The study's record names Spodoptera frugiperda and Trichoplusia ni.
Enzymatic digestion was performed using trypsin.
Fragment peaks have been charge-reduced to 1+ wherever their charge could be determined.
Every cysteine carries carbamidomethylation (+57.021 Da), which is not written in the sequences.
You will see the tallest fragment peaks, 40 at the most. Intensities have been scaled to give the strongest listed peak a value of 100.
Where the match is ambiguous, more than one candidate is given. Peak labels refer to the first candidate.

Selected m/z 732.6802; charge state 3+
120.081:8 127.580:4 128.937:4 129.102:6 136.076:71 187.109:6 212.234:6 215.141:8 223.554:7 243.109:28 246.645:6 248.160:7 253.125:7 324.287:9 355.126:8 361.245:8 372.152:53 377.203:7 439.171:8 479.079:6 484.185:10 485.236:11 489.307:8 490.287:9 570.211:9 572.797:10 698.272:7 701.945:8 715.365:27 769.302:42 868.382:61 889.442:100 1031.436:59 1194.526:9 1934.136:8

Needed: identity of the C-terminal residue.
It is lysine (K).

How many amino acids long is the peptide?
Residues: 18.

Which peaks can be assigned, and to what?
| m/z | ion |
|---|---|
| 489.307 | y4 |
| 889.442 | y8 |
| 439.171 | b3 +DHW |
| 570.211 | b4 +M |
| 698.272 | b5 +Q |
| 769.302 | b6 +A |
| 868.382 | b7 +V |
| 1031.436 | b8 +Y |
| 1194.526 | b9 +Y |
| 129.102 | y1-H2O |
| 215.141 | int. TI |
| 136.076 | imm. Y |

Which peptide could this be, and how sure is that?
DHWMQAVYYLPDGMTIQK, almost certain

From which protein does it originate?
Protein arginine N-methyltransferase (LOC113498157, A0A7E5VZY1, Trichoplusia ni), residues 343 to 360.

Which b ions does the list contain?
b3, b4, b5, b6, b7, b8 and b9.